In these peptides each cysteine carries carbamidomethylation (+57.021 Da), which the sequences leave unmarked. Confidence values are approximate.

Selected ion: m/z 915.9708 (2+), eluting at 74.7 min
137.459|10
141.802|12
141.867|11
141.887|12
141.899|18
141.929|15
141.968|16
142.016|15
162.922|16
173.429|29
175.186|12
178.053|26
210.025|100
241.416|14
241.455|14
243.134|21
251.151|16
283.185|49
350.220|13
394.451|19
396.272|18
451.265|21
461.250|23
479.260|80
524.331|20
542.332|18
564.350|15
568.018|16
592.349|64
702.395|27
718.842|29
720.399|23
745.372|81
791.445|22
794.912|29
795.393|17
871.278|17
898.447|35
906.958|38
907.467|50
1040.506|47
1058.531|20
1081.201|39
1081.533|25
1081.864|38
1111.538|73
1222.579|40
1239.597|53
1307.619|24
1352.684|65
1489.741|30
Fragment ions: 283.185 = y3 | 396.272 = y4 | 524.331 = y5 | 1040.506 = y10 | 1111.538 = y11 | 1239.597 = y12 | 1352.684 = y13 | 1489.741 = y14 | 745.372 = y14 2+ | 794.912 = y15 2+ | 243.134 = b2 | 479.260 = b4 | 592.349 = b5 | 720.399 = b6 | 791.445 = b7 | 1307.619 = b12 | 1222.579 = y12-NH3 | 461.250 = b4-H2O | 702.395 = b6-H2O | 451.265 = a4 | 564.350 = a5 | 906.958 = p-H2O 2+ | 907.467 = p-NH3 2+ | 251.151 = internal-HI | 350.220 = internal-IVH
Sequences that fit:
- EIVHIQAGQCGNQIGAK(+8.01): tentative
- EIVHLQAGQCGNQIGAK(+8.01): tentative

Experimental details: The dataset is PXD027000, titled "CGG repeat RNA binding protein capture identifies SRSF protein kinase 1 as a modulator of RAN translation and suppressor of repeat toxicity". organism=Homo sapiens. Experimental condition: strain: HEK293T; material: cells; extract: FLAG pull-down of PP7-tagged RNA. The digesting enzyme was trypsin. Instrument and fragmentation method: Orbitrap Fusion, HCD.